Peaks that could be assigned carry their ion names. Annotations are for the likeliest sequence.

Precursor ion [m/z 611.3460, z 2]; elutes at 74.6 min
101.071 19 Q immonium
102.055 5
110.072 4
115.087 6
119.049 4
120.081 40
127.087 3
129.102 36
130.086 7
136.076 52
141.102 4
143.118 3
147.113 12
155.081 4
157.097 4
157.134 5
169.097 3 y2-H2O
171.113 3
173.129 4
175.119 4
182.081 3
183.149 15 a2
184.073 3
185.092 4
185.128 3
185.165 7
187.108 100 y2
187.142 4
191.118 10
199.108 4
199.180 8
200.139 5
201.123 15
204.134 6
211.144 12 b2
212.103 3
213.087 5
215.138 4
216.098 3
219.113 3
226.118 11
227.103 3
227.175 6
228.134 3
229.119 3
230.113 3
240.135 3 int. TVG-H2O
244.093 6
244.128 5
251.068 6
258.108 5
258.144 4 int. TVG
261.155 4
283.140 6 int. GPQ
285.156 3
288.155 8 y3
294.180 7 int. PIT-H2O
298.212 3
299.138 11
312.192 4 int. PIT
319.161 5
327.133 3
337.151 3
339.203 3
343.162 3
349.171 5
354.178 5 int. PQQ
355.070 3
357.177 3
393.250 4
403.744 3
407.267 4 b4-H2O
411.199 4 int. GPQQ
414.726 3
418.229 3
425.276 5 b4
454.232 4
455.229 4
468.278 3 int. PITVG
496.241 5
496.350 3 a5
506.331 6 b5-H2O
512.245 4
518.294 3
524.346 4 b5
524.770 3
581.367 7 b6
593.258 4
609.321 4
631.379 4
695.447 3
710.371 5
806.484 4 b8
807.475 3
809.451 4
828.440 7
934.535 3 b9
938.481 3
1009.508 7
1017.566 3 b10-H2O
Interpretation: LPITVGPQQTPA
ID confidence: 0.98
Chemical formula: C55H92N14O17; Explained intensity: 33%; Cleavages seen: 7 of 11; Cleavage: one end was not made by the enzyme; Order taken from the database: L1-P2, I3-T4, P7-Q8, P11-A12

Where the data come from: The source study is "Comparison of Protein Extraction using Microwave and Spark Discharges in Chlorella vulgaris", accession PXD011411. The sample was obtained from Chlorella vulgaris. Pellets bead-homogenised in TRIS/NaCl/TCEP buffer with CHAPS rinse; acetone precipitation, TCEP reduction, iodoacetamide alkylation, trypsin digestion, C18 stage-tip desalting; nano-LC reversed-phase C18 245 min gradient on Q Exactive, DDA Top10 HCD, label-free. The sample: material: whole cells; treatment: spark discharge; extract: pellet; time: directly processed. Digestion protease: trypsin. Fragmentation by HCD; spectra measured on Q Exactive.